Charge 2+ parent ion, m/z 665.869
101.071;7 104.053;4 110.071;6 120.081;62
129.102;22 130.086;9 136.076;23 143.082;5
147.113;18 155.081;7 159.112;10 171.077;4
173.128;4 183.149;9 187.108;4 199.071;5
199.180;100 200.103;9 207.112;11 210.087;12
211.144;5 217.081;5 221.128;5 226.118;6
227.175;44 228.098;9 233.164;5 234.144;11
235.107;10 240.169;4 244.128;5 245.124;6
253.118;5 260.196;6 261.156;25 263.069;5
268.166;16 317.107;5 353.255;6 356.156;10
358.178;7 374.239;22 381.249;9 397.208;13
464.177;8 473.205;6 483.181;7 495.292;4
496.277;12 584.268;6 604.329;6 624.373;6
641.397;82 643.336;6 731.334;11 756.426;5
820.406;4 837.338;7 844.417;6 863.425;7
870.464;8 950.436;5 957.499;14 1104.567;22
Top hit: LIFSNDPGIINK
Assignment confidence: 99%
Molecular formula: C61H99N15O18
Calculated monoisotopic mass: 1329.7293 Da
Explained intensity: 64%
Backbone bonds with an ion: 9 of 11
Residues whose order the peaks leave open: P7-G8
Fragment matches:
101.071;7 [?] 104.053;4 [?] 110.071;6 [?] 120.081;62 [Imm-F]
129.102;22 [y1-18] 130.086;9 [y1-17] 136.076;23 [?] 143.082;5 [?]
147.113;18 [y1] 155.081;7 [int PG] 159.112;10 [?] 171.077;4 [?]
173.128;4 [?] 183.149;9 [?] 187.108;4 [?] 199.071;5 [?]
199.180;100 [a2] 200.103;9 [?] 207.112;11 [int FS-28] 210.087;12 [?]
211.144;5 [?] 217.081;5 [?] 221.128;5 [?] 226.118;6 [?]
227.175;44 [b2] 228.098;9 [?] 233.164;5 [?] 234.144;11 [?]
235.107;10 [int FS] 240.169;4 [?] 244.128;5 [y2-17] 245.124;6 [?]
253.118;5 [?] 260.196;6 [?] 261.156;25 [y2] 263.069;5 [?]
268.166;16 [int PGI] 317.107;5 [int SND] 353.255;6 [?] 356.156;10 [?]
358.178;7 [?] 374.239;22 [b3] 381.249;9 [int PGII] 397.208;13 [?]
464.177;8 [int FSND] 473.205;6 [?] 483.181;7 [?] 495.292;4 [int PGIIN]
496.277;12 [?] 584.268;6 [?] 604.329;6 [?] 624.373;6 [y6-17]
641.397;82 [y6] 643.336;6 [?] 731.334;11 [?] 756.426;5 [y7]
820.406;4 [?] 837.338;7 [?] 844.417;6 [b8] 863.425;7 [?]
870.464;8 [y8] 950.436;5 [?] 957.499;14 [b9] 1104.567;22 [y10]

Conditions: Sample from Drosophila melanogaster. Proteolysis was carried out with trypsin. Precursors were fragmented using HCD; instrument: Q Exactive.